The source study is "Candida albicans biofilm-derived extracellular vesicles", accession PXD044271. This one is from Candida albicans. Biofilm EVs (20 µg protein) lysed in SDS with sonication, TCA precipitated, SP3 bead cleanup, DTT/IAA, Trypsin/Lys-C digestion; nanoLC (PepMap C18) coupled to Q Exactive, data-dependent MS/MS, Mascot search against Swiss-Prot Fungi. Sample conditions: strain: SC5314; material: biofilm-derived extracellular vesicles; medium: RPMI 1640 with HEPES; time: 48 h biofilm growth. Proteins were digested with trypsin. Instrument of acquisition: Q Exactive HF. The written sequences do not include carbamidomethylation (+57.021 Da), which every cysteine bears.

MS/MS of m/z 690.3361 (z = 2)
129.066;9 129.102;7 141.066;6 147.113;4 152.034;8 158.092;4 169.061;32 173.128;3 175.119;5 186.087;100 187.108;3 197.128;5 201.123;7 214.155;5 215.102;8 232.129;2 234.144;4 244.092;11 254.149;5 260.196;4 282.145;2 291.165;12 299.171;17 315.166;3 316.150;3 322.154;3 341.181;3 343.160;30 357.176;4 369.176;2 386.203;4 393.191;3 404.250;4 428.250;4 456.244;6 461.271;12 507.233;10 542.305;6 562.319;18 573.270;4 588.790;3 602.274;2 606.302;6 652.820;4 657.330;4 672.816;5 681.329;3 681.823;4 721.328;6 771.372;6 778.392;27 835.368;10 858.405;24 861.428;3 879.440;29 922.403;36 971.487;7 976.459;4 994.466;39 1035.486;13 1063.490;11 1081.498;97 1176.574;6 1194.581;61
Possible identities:
1. GQLSDTSETGLGSK | 0.99
Mods: none | Mass error: +0.0 ppm | Share of listed intensity explained: 67% | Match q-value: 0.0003 | From protein: Endoplasmic reticulum chaperone BIP (KAR2, A0A1D8PG96) | Residues: 593-606 | Organism: Candida albicans | Precursor neutral mass: 1378.658 Da | Stretches of unproven order: G1-Q2, S7-E8
Peak identities: 147.113 y(1), 234.144 y(2), 291.165 y(3), 404.250 y(4), 461.271 y(5), 562.319 y(6), 778.392 y(8), 879.440 y(9), 994.466 y(10), 1081.498 y(11), 1194.581 y(12), 186.087 b(2), 299.171 b(3), 386.203 b(4), 602.274 b(6), 129.102 y(1)-H2O, 861.428 y(9)-H2O, 976.459 y(10)-H2O, 1063.490 y(11)-H2O, 1176.574 y(12)-H2O, 588.790 y(12)-H2O++, 652.820 y(13)-H2O++, 169.061 b(2)-NH3, 282.145 b(3)-NH3, 369.176 b(4)-NH3, 158.092 a(2), 681.329 parent-H2O++, 681.823 parent-NH3++, 173.128 internal LS-CO, 201.123 internal LS, 315.166 internal GLGS, 316.150 internal LSD